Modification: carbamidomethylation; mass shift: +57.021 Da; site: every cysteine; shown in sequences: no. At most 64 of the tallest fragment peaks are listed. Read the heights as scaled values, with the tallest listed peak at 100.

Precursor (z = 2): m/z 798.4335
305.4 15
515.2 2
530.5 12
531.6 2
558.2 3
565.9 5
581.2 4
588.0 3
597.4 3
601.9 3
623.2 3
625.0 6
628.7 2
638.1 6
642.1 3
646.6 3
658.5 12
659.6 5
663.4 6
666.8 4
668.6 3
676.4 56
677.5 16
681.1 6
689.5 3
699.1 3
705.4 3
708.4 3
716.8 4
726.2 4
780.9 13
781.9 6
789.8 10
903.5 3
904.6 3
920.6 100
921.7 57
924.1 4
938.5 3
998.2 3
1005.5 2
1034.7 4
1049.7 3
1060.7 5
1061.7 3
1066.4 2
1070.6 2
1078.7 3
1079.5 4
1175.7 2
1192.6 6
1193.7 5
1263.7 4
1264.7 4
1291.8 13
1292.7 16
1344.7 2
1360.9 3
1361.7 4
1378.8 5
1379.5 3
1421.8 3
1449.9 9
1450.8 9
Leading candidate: LFLRQFDGTNVSAK (confidence 99%)
Monoisotopic mass: 1594.8467 Da
Intensity explained: 69%
Cleavages seen: 9 of 13
Source protein: Autoaggregation protein (E0H31_30725, A0A8G2MMW3)
Location: 153-166
Protein's organism: Rhizobium leguminosarum
Precursor neutral mass: 1594.852 Da
Stretches of unproven order: L1-F2, L3-R4, F6-D7, G8-T9
Interpreted peaks:
305.4  y(3)
676.4  y(7)
938.5  y(9)
668.6  y(12)++
530.5  b(4)
658.5  b(5)
920.6  b(7)
1078.7  b(9)
1192.6  b(10)
1291.8  b(11)
1378.8  b(12)
1449.9  b(13)
903.5  b(7)-NH3
1060.7  b(9)-H2O
1175.7  b(10)-NH3
1360.9  b(12)-H2O
1361.7  b(12)-NH3
1421.8  a(13)
789.8  precursor-H2O++
531.6  b(4) isotope
659.6  b(5) isotope
677.5  y(7) isotope
921.7  b(7) isotope
1193.7  b(10) isotope
1450.8  b(13) isotope

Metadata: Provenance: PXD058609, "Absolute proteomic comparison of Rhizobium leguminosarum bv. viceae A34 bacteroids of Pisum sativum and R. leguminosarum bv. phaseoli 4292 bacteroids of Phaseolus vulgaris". Sample conditions: material: root nodule bacteroids. The digesting enzyme was trypsin. The instrument was LTQ Orbitrap, and the fragmentation method was CID. MS2 resolution: low (0.5 m/z tolerance).